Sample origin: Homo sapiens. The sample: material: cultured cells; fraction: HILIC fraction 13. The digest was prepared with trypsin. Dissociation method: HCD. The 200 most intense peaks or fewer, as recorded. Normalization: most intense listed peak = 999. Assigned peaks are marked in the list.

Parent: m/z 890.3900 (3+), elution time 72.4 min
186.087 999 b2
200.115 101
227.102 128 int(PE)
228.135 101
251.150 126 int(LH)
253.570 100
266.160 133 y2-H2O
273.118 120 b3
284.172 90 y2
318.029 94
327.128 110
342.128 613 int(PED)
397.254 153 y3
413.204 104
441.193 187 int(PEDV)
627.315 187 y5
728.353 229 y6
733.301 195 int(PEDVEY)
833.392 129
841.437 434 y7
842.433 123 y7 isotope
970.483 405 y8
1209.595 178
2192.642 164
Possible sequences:
- NASPEDVEYYNC[+57.0215]QQELTDDLHK at M+1 (prob. 0.90)
Theoretical neutral mass: 2667.1395 Da
From protein: Chromodomain-helicase-DNA-binding protein 1 (CHD1, O14646)
Species: Homo sapiens
Neutral mass: 2668.148 Da (M+1 peak)